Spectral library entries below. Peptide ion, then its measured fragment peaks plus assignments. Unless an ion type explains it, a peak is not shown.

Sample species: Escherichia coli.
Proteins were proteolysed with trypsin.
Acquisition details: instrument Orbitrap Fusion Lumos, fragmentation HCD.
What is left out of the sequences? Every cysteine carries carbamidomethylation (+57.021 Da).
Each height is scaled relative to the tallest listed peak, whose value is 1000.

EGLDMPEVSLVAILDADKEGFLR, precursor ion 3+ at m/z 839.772
<pre>
* 175.120 -> 65 "y1",
* 187.072 -> 37 "b2",
* 282.146 -> 44 "b3-H2O",
* 300.157 -> 21 "b3",
* 326.173 -> 45 "int. PEV",
* 397.174 -> 210 "b4-H2O",
* 415.184 -> 55 "b4",
* 528.215 -> 49 "b5-H2O",
* 546.226 -> 64 "b5",
* 674.369 -> 21 "y12^2",
* 749.433 -> 31 "y6",
* 823.964 -> 76 "y15^2",
* 873.497 -> 72 "y16^2",
* 935.499 -> 43 "y8",
* 938.020 -> 36 "y17^2",
* 986.545 -> 1000 "y18^2",
* 1050.526 -> 74 "y9",
* 1052.065 -> 119 "y19^2",
* 1109.579 -> 148 "y20^2",
* 1163.609 -> 92 "y10",
* 1276.695 -> 54 "y11",
* 1347.730 -> 123 "y12",
* 1446.799 -> 68 "y13",
* 1646.914 -> 27 "y15"
</pre>
Probability correct: 99%

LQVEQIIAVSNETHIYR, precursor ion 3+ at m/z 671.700
<pre>
* 175.119 -> 42 "y1",
* 225.124 -> 99 "b2-NH3",
* 229.119 -> 40 "int. VE",
* 242.151 -> 568 "b2",
* 249.161 -> 78 "int. IY-CO",
* 258.109 -> 57 "int. EQ",
* 277.156 -> 41 "int. IY",
* 338.183 -> 55 "y2",
* 341.220 -> 106 "b3",
* 357.178 -> 95 "int. QVE",
* 470.263 -> 82 "b4",
* 510.251 -> 72 "y8^2",
* 559.784 -> 56 "y9^2",
* 595.304 -> 78 "y10^2",
* 634.004 -> 61 "y16^3",
* 651.846 -> 129 "y11^2",
* 666.024 -> 121 "p-NH3^3",
* 689.374 -> 41 "y5",
* 708.388 -> 99 "y12^2",
* 711.406 -> 42 "b6",
* 772.417 -> 104 "y13^2",
* 836.939 -> 295 "y14^2",
* 886.473 -> 1000 "y15^2",
* 932.461 -> 44 "y7",
* 941.990 -> 61 "y16-NH3^2",
* 950.503 -> 42 "y16^2",
* 1019.493 -> 300 "y8",
* 1118.561 -> 164 "y9",
* 1189.598 -> 244 "y10",
* 1302.683 -> 166 "y11"
</pre>
Probability correct: 99%

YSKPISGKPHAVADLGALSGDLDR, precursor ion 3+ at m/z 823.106
<pre>
* 175.120 -> 44 "y1",
* 216.135 -> 116 "int. SK",
* 273.156 -> 34 "int. SGK",
* 379.199 -> 105 "b3",
* 575.280 -> 86 "y5",
* 633.355 -> 70 "b12^2",
* 662.313 -> 162 "y6",
* 726.388 -> 81 "b14^2",
* 739.741 -> 163 "y22^3",
* 775.396 -> 84 "y7",
* 782.930 -> 135 "b15^2",
* 794.911 -> 31 "y16-H2O^2",
* 803.915 -> 58 "y16^2",
* 817.105 -> 74 "p-H2O^3",
* 846.433 -> 60 "y8",
* 846.961 -> 101 "b17^2",
* 903.456 -> 261 "y9",
* 903.502 -> 57 "b18^2",
* 939.990 -> 78 "y19^2",
* 947.019 -> 105 "b19^2",
* 996.533 -> 51 "y20^2",
* 1016.539 -> 120 "y10",
* 1033.045 -> 36 "b21^2",
* 1036.052 -> 81 "y21-H2O^2",
* 1045.059 -> 1000 "y21^2",
* 1109.107 -> 36 "y22^2",
* 1131.569 -> 127 "y11",
* 1147.098 -> 43 "b23^2",
* 1202.605 -> 122 "y12",
* 1301.675 -> 56 "y13",
* 1509.776 -> 36 "y15",
* 1606.821 -> 160 "y16"
</pre>
Probability correct: 99%

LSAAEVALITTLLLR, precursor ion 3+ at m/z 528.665
<pre>
* 173.129 -> 90 "a2",
* 175.119 -> 68 "y1",
* 199.181 -> 40 "int. LI-CO",
* 201.124 -> 117 "b2",
* 215.139 -> 57 "int. IT",
* 227.176 -> 43 "int. LI",
* 229.119 -> 46 "int. EV",
* 272.125 -> 67 "int. AAE",
* 288.204 -> 126 "y2",
* 300.156 -> 90 "int. AEV",
* 308.214 -> 45 "y5^2",
* 349.732 -> 59 "y6-H2O^2",
* 358.738 -> 140 "y6^2",
* 401.288 -> 338 "y3",
* 415.280 -> 59 "y7^2",
* 514.373 -> 369 "y4",
* 522.660 -> 140 "p-H2O^3",
* 571.310 -> 111 "b6",
* 615.421 -> 460 "y5",
* 624.337 -> 122 "b7-H2O",
* 642.348 -> 294 "b7",
* 698.458 -> 43 "y6-H2O",
* 716.469 -> 1000 "y6",
* 737.421 -> 101 "b8-H2O",
* 755.432 -> 435 "b8",
* 829.554 -> 340 "y7",
* 868.516 -> 78 "b9",
* 942.637 -> 102 "y8",
* 1013.676 -> 69 "y9"
</pre>
Probability correct: 98%

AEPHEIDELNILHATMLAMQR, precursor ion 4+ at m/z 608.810
<pre>
* 173.093 -> 361 "a2",
* 175.120 -> 67 "y1",
* 201.088 -> 359 "b2",
* 235.120 -> 69 "int. PH",
* 253.132 -> 97 "y4^2",
* 303.179 -> 150 "y2",
* 309.675 -> 109 "y5^2",
* 434.220 -> 411 "y3",
* 461.204 -> 80 "b8^2",
* 505.257 -> 650 "y4",
* 517.745 -> 89 "b9^2",
* 529.767 -> 112 "y9^2",
* 561.952 -> 62 "b15^3",
* 574.767 -> 70 "b10^2",
* 586.310 -> 225 "y10^2",
* 592.275 -> 87 "int. PHEID",
* 604.307 -> 76 "p-H2O^4",
* 604.555 -> 136 "p-NH3^4",
* 604.806 -> 134 "p-NH3^4 isotope",
* 618.341 -> 270 "y5",
* 642.851 -> 115 "y11^2",
* 667.005 -> 69 "b18^3",
* 699.873 -> 571 "y12^2",
* 721.318 -> 81 "int. PHEIDE",
* 744.717 -> 1000 "y19^3",
* 749.383 -> 95 "y6",
* 756.416 -> 84 "y13^2",
* 791.901 -> 67 "b14^2",
* 833.418 -> 152 "b15-H2O^2",
* 842.423 -> 310 "b15^2",
* 850.430 -> 102 "y7",
* 878.450 -> 76 "y15^2",
* 898.938 -> 195 "b16-H2O^2",
* 907.944 -> 423 "b16^2",
* 921.398 -> 316 "b8",
* 921.467 -> 140 "y8",
* 964.486 -> 209 "b17^2",
* 999.515 -> 69 "y17^2",
* 1000.009 -> 130 "b18^2",
* 1058.527 -> 109 "y9"
</pre>
Probability correct: 99%